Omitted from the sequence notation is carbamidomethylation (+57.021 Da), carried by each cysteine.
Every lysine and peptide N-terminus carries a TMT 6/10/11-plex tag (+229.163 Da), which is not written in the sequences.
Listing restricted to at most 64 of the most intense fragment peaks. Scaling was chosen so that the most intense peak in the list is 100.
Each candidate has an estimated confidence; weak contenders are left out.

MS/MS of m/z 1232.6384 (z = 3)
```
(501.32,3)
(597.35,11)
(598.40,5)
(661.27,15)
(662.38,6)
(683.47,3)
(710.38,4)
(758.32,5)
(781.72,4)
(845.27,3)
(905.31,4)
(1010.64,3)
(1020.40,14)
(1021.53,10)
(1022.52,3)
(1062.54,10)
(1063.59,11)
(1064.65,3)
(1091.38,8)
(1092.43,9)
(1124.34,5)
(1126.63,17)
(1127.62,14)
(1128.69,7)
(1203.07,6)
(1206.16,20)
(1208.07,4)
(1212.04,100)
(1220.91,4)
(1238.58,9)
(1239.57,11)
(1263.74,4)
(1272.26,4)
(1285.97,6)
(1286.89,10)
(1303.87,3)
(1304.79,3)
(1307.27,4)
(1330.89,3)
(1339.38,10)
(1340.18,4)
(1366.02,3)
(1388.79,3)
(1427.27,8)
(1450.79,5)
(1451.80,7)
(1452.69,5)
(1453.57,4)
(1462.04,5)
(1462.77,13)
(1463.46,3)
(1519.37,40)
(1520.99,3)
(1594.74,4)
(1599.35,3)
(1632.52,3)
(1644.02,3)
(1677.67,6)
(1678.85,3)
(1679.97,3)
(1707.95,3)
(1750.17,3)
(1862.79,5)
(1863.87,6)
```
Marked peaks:
m/z 501.32: b(3)
m/z 661.27: y(5)
m/z 662.38: y(5) iso1
m/z 758.32: b(6)
m/z 845.27: y(7)
m/z 905.31: b(7)
m/z 1020.40: b(8)
m/z 1021.53: b(8) iso1
m/z 1063.59: a(9)
m/z 1091.38: b(9)
m/z 1126.63: y(10)
m/z 1127.62: y(10) iso1
m/z 1208.07: b(21)-18^2+
m/z 1238.58: b(10)
m/z 1263.74: y(11)
m/z 1450.79: b(12)
m/z 1462.77: y(13)-17
m/z 1519.37: y(27)^2+
m/z 1677.67: b(14)
m/z 1678.85: b(14) iso1
ID: DGVGTVFDAFPDQVAIQLNDTHPALAIPELM[Oxidation]R
Match confidence: 90%
Intensity explained: 37% | Bond coverage: 13 of 31 | Organism: Mus musculus

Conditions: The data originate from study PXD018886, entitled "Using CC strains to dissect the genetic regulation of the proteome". The biological material was derived from Mus musculus. Conditions of this sample: material: liver; strain: Collaborative Cross inbred strains (mixed); mixed: 10 Collaborative Cross mice of both sexes plus pooled reference channel. Cleaved with trypsin. Fragment spectra were generated by CID and measured on Orbitrap Fusion Lumos. MS2 resolution: low (0.5 m/z tolerance).